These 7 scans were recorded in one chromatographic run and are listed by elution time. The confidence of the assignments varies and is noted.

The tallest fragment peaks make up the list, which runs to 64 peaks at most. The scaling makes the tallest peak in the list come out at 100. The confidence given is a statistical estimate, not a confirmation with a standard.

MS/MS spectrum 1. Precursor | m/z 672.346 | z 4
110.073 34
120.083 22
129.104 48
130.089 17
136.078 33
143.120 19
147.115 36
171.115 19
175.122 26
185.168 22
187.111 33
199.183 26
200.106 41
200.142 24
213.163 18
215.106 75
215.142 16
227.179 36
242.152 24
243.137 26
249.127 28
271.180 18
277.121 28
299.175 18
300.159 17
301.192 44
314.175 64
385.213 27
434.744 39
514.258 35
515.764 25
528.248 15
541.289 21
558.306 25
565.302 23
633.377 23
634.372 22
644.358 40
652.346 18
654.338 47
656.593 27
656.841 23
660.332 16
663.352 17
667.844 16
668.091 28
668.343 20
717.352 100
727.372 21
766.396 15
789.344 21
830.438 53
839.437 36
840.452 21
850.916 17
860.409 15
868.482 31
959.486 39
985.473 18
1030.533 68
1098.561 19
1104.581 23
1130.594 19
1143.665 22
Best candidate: EFIGHGIGPTM(ox)HEAPEVPHYGLPGK (0.60)
Observed mass: 2685.355 Da
Explained peaks:
110.073 34 immonium H
120.083 22 immonium F
129.104 48 y(1)-H2O
130.089 17 y(1)-NH3
136.078 33 immonium Y
143.120 19 ?
147.115 36 y(1)
171.115 19 ?
175.122 26 ?
185.168 22 ?
187.111 33 y(2)-NH3
199.183 26 ?
200.106 41 ?
200.142 24 ?
213.163 18 ?
215.106 75 ?
215.142 16 ?
227.179 36 ?
242.152 24 ?
243.137 26 ?
249.127 28 a(2)
271.180 18 ?
277.121 28 b(2)
299.175 18 ?
300.159 17 ?
301.192 44 y(3)
314.175 64 ?
385.213 27 ?
434.744 39 y(8)++
514.258 35 ?
515.764 25 ?
528.248 15 ?
541.289 21 ?
558.306 25 ?
565.302 23 ?
633.377 23 ?
634.372 22 y(6)
644.358 40 ?
652.346 18 ?
654.338 47 ?
656.593 27 ?
656.841 23 ?
660.332 16 ?
663.352 17 ?
667.844 16 precursor-H2O++++
668.091 28 precursor-NH3++++
668.343 20 precursor-NH3++++ 13C
717.352 100 ?
727.372 21 ?
766.396 15 ?
789.344 21 ?
830.438 53 ?
839.437 36 ?
840.452 21 ?
850.916 17 ?
860.409 15 b(16)++
868.482 31 y(8)
959.486 39 ?
985.473 18 ?
1030.533 68 ?
1098.561 19 ?
1104.581 23 ?
1130.594 19 ?
1143.665 22 ?

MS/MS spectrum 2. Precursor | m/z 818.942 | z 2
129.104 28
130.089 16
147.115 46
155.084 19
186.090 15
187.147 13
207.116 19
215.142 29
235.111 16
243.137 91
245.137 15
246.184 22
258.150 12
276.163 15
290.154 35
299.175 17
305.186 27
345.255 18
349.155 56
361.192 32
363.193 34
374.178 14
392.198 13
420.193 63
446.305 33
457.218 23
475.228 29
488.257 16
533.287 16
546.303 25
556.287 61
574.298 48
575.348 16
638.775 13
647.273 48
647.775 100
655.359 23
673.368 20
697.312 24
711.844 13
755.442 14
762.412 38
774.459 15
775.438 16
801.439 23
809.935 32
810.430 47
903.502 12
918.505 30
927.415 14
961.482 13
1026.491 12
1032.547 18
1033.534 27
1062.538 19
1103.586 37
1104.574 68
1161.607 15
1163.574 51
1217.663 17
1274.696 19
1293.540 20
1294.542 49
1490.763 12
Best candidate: RLYEVLENSGLSEK (0.90)
Calculated mass: 1635.8468 Da
Taxon: Brochothrix thermosphacta
Observed mass: 1635.869 Da
Explained peaks:
129.104 28 y(1)-H2O
130.089 16 y(1)-NH3
147.115 46 y(1)
155.084 19 ?
186.090 15 ?
187.147 13 ?
207.116 19 ?
215.142 29 ?
235.111 16 ?
243.137 91 ?
245.137 15 ?
246.184 22 ?
258.150 12 y(2)-H2O
276.163 15 y(2)
290.154 35 ?
299.175 17 ?
305.186 27 ?
345.255 18 ?
349.155 56 ?
361.192 32 ?
363.193 34 y(3)
374.178 14 ?
392.198 13 ?
420.193 63 ?
446.305 33 ?
457.218 23 ?
475.228 29 ?
488.257 16 ?
533.287 16 y(5)
546.303 25 ?
556.287 61 ?
574.298 48 ?
575.348 16 ?
638.775 13 ?
647.273 48 ?
647.775 100 ?
655.359 23 ?
673.368 20 ?
697.312 24 ?
711.844 13 ?
755.442 14 ?
762.412 38 ?
774.459 15 b(6)
775.438 16 ?
801.439 23 ?
809.935 32 precursor-H2O++
810.430 47 precursor-NH3++
903.502 12 b(7)
918.505 30 ?
927.415 14 ?
961.482 13 ?
1026.491 12 ?
1032.547 18 ?
1033.534 27 ?
1062.538 19 ?
1103.586 37 ?
1104.574 68 b(9)
1161.607 15 b(10)
1163.574 51 ?
1217.663 17 ?
1274.696 19 b(11)
1293.540 20 ?
1294.542 49 ?
1490.763 12 b(13)
Likely co-fragmented peptide: AYNAIANGVGETAVSAK/2 at m/z 818.43, with 235.111: b(2) | 305.186: y(3) | 349.155: b(3) | 420.193: b(4) | 762.412: y(8) | 918.505: y(10) | 1032.547: y(11) | 1103.586: y(12)

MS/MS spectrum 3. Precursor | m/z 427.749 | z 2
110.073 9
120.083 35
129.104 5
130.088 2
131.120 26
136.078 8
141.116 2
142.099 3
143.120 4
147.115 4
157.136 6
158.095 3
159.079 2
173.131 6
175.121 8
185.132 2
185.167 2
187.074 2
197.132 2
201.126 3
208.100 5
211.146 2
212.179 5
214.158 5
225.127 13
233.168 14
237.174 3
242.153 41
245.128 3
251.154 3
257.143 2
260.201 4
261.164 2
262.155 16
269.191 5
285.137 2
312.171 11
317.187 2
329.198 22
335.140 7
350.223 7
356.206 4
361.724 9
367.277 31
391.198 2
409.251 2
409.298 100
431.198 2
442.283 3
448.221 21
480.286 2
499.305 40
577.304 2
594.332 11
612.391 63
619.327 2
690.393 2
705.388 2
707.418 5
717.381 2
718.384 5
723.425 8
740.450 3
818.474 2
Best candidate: FLNGYIK (0.90)
Calculated mass: 853.4698 Da
Taxon: Brochothrix thermosphacta
Observed mass: 853.483 Da
Explained peaks:
110.073 9 ?
120.083 35 immonium F
129.104 5 y(1)-H2O
130.088 2 y(1)-NH3
131.120 26 ?
136.078 8 immonium Y
141.116 2 ?
142.099 3 ?
143.120 4 ?
147.115 4 y(1)
157.136 6 ?
158.095 3 ?
159.079 2 ?
173.131 6 ?
175.121 8 ?
185.132 2 ?
185.167 2 ?
187.074 2 ?
197.132 2 ?
201.126 3 ?
208.100 5 ?
211.146 2 ?
212.179 5 ?
214.158 5 ?
225.127 13 ?
233.168 14 a(2)
237.174 3 ?
242.153 41 ?
245.128 3 ?
251.154 3 ?
257.143 2 ?
260.201 4 y(2)
261.164 2 b(2)
262.155 16 ?
269.191 5 ?
285.137 2 ?
312.171 11 ?
317.187 2 ?
329.198 22 ?
335.140 7 ?
350.223 7 ?
356.206 4 ?
361.724 9 ?
367.277 31 ?
391.198 2 ?
409.251 2 ?
409.298 100 ?
431.198 2 ?
442.283 3 ?
448.221 21 ?
480.286 2 y(4)
499.305 40 ?
577.304 2 y(5)-NH3
594.332 11 y(5)
612.391 63 ?
619.327 2 ?
690.393 2 y(6)-NH3
705.388 2 ?
707.418 5 y(6)
717.381 2 ?
718.384 5 ?
723.425 8 ?
740.450 3 ?
818.474 2 ?
Likely co-fragmented peptide: VLHFYGIGESR/3 at m/z 426.57, with 175.121: y(1) | 262.155: y(2) | 350.223: b(3) | 391.198: y(3) | 448.221: y(4) | 717.381: b(6)

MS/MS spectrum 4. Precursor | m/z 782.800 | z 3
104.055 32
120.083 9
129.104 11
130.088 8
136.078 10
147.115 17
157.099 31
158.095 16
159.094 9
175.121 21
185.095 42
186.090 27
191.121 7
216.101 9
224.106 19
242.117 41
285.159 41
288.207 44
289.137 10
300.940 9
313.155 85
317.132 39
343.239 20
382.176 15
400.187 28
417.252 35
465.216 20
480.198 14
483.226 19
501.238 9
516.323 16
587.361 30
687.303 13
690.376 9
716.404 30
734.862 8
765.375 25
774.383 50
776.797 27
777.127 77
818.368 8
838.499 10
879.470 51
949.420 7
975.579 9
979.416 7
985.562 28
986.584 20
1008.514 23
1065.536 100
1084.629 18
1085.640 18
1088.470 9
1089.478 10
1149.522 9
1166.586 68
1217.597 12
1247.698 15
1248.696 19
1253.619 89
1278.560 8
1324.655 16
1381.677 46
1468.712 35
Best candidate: QLGVHSIVVGSAITRPQLITEK (0.60)
Observed mass: 2345.378 Da
Explained peaks:
104.055 32 ?
120.083 9 ?
129.104 11 ?
130.088 8 y(1)-NH3
136.078 10 ?
147.115 17 y(1)
157.099 31 ?
158.095 16 ?
159.094 9 ?
175.121 21 ?
185.095 42 ?
186.090 27 ?
191.121 7 ?
216.101 9 ?
224.106 19 ?
242.117 41 ?
285.159 41 ?
288.207 44 ?
289.137 10 ?
300.940 9 ?
313.155 85 ?
317.132 39 ?
343.239 20 ?
382.176 15 ?
400.187 28 ?
417.252 35 ?
465.216 20 ?
480.198 14 ?
483.226 19 ?
501.238 9 ?
516.323 16 ?
587.361 30 ?
687.303 13 ?
690.376 9 ?
716.404 30 ?
734.862 8 ?
765.375 25 ?
774.383 50 ?
776.797 27 precursor-H2O+++
777.127 77 precursor-NH3+++
818.368 8 ?
838.499 10 ?
879.470 51 ?
949.420 7 ?
975.579 9 ?
979.416 7 ?
985.562 28 b(19)++
986.584 20 ?
1008.514 23 ?
1065.536 100 ?
1084.629 18 ?
1085.640 18 y(9)
1088.470 9 ?
1089.478 10 ?
1149.522 9 ?
1166.586 68 ?
1217.597 12 ?
1247.698 15 ?
1248.696 19 ?
1253.619 89 ?
1278.560 8 ?
1324.655 16 ?
1381.677 46 ?
1468.712 35 ?

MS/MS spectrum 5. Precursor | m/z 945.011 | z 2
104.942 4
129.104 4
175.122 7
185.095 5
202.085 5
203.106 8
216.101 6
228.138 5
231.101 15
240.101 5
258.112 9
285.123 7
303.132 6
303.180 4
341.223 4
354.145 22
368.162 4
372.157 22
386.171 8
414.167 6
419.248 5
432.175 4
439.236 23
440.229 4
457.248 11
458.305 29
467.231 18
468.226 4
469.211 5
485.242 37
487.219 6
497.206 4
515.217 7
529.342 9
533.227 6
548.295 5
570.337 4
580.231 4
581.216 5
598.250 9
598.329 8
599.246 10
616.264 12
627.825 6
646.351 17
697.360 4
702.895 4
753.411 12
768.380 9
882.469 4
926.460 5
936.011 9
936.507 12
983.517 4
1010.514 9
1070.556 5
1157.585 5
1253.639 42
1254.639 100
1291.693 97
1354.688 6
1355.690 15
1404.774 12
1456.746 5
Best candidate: EQNIIPAIAADHLAEQR (0.99)
Calculated mass: 1887.9803 Da
Taxon: Brochothrix thermosphacta
Observed mass: 1888.007 Da
Explained peaks:
104.942 4 ?
129.104 4 ?
175.122 7 y(1)
185.095 5 ?
202.085 5 ?
203.106 8 ?
216.101 6 ?
228.138 5 ?
231.101 15 ?
240.101 5 b(2)-H2O
258.112 9 b(2)
285.123 7 ?
303.132 6 ?
303.180 4 y(2)
341.223 4 NII internal
354.145 22 b(3)-H2O
368.162 4 ?
372.157 22 b(3)
386.171 8 ?
414.167 6 ?
419.248 5 ?
432.175 4 ?
439.236 23 ?
440.229 4 ?
457.248 11 a(4)
458.305 29 ?
467.231 18 b(4)-H2O
468.226 4 ?
469.211 5 ?
485.242 37 b(4)
487.219 6 ?
497.206 4 ?
515.217 7 ?
529.342 9 ?
533.227 6 ?
548.295 5 ?
570.337 4 ?
580.231 4 ?
581.216 5 ?
598.250 9 ?
598.329 8 b(5)
599.246 10 ?
616.264 12 ?
627.825 6 ?
646.351 17 y(12)++
697.360 4 ?
702.895 4 y(13)++
753.411 12 y(6)
768.380 9 ?
882.469 4 ?
926.460 5 ?
936.011 9 precursor-H2O++
936.507 12 precursor-H2O++ 13C
983.517 4 ?
1010.514 9 y(9)
1070.556 5 ?
1157.585 5 ?
1253.639 42 ?
1254.639 100 ?
1291.693 97 y(12)
1354.688 6 ?
1355.690 15 ?
1404.774 12 y(13)
1456.746 5 ?
Likely co-fragmented peptide: TESNTTPSSTLGYELMR/2 at m/z 943.96, with 231.101: b(2) | 419.248: y(3) | 533.227: b(5) | 548.295: y(4) | 768.380: y(6) | 1253.639: y(11) | 1354.688: y(12)

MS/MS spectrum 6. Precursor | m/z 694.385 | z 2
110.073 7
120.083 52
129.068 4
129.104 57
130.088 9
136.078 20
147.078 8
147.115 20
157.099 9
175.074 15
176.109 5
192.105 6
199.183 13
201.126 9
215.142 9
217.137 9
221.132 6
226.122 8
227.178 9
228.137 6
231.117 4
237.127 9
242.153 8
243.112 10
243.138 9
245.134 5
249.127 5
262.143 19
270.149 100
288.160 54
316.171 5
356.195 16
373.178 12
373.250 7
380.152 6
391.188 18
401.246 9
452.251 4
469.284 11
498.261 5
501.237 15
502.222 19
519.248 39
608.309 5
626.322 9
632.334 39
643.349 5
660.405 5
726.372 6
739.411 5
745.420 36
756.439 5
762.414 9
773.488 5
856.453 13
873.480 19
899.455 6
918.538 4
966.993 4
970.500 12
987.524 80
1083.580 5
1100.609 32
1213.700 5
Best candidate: SSLLNQLIQEDK (0.99)
Calculated mass: 1386.7355 Da
Taxon: Brochothrix thermosphacta
Observed mass: 1386.755 Da
Explained peaks:
110.073 7 ?
120.083 52 ?
129.068 4 ?
129.104 57 y(1)-H2O
130.088 9 y(1)-NH3
136.078 20 ?
147.078 8 a(2)
147.115 20 y(1)
157.099 9 ?
175.074 15 b(2)
176.109 5 ?
192.105 6 ?
199.183 13 LL-CO internal
201.126 9 SL internal
215.142 9 ?
217.137 9 ?
221.132 6 ?
226.122 8 ?
227.178 9 LL internal
228.137 6 LN internal
231.117 4 ?
237.127 9 ?
242.153 8 QL internal
243.112 10 NQ internal
243.138 9 ?
245.134 5 ?
249.127 5 ?
262.143 19 y(2)
270.149 100 b(3)-H2O
288.160 54 b(3)
316.171 5 ?
356.195 16 LNQ internal
373.178 12 y(3)-H2O
373.250 7 a(4)
380.152 6 ?
391.188 18 y(3)
401.246 9 b(4)
452.251 4 ?
469.284 11 LLNQ internal
498.261 5 b(5)-NH3
501.237 15 y(4)-H2O
502.222 19 y(4)-NH3
519.248 39 y(4)
608.309 5 ?
626.322 9 b(6)-NH3
632.334 39 y(5)
643.349 5 b(6)
660.405 5 ?
726.372 6 ?
739.411 5 b(7)-NH3
745.420 36 y(6)
756.439 5 b(7)
762.414 9 ?
773.488 5 ?
856.453 13 y(7)-NH3
873.480 19 y(7)
899.455 6 ?
918.538 4 ?
966.993 4 ?
970.500 12 y(8)-NH3
987.524 80 y(8)
1083.580 5 y(9)-NH3
1100.609 32 y(9)
1213.700 5 y(10)

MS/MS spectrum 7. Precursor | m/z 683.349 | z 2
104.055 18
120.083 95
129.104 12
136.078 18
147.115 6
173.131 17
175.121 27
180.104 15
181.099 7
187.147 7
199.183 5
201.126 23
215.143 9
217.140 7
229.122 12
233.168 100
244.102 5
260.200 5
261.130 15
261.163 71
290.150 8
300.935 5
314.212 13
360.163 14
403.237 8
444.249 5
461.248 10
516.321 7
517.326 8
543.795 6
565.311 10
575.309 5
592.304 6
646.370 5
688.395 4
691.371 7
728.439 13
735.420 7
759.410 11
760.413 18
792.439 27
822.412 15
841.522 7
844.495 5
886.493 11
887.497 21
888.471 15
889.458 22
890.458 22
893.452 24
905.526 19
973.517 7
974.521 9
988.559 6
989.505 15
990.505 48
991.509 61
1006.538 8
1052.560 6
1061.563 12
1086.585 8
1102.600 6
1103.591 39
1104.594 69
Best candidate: LDMLAMVQETSK (0.90)
Calculated mass: 1364.6680 Da
Observed mass: 1364.683 Da
Explained peaks:
104.055 18 immonium M
120.083 95 ?
129.104 12 y(1)-H2O
136.078 18 ?
147.115 6 y(1)
173.131 17 ?
175.121 27 ?
180.104 15 ?
181.099 7 ?
187.147 7 ?
199.183 5 ?
201.126 23 a(2)
215.143 9 ?
217.140 7 ?
229.122 12 b(2)
233.168 100 ?
244.102 5 ?
260.200 5 ?
261.130 15 ?
261.163 71 ?
290.150 8 ?
300.935 5 ?
314.212 13 ?
360.163 14 b(3)
403.237 8 ?
444.249 5 ?
461.248 10 ?
516.321 7 ?
517.326 8 ?
543.795 6 ?
565.311 10 ?
575.309 5 ?
592.304 6 y(5)
646.370 5 ?
688.395 4 ?
691.371 7 y(6)
728.439 13 ?
735.420 7 ?
759.410 11 ?
760.413 18 ?
792.439 27 ?
822.412 15 y(7)
841.522 7 ?
844.495 5 ?
886.493 11 ?
887.497 21 ?
888.471 15 ?
889.458 22 ?
890.458 22 ?
893.452 24 y(8)
905.526 19 ?
973.517 7 ?
974.521 9 ?
988.559 6 ?
989.505 15 y(9)-NH3
990.505 48 ?
991.509 61 ?
1006.538 8 y(9)
1052.560 6 ?
1061.563 12 ?
1086.585 8 ?
1102.600 6 ?
1103.591 39 ?
1104.594 69 ?
Likely co-fragmented peptide: SILM(ox)LGGIGTM(ox)LK/2 at m/z 683.39, with 260.200: y(2) | 314.212: b(3) | 461.248: b(4) | 565.311: y(5) | 735.420: y(7) | 792.439: y(8) | 905.526: y(9) | 1052.560: y(10)

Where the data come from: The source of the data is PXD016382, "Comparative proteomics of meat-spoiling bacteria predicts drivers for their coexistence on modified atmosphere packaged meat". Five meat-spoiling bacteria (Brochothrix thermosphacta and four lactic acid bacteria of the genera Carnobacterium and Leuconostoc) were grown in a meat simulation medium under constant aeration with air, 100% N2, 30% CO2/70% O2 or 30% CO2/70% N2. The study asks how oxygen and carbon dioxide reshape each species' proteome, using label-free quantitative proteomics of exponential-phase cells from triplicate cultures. Sample details: material: bacterial cells; medium: meat simulation medium; time: exponential growth phase. The digest was prepared with trypsin. The fragmentation method was HCD, and the measurements were made on Q Exactive HF-X.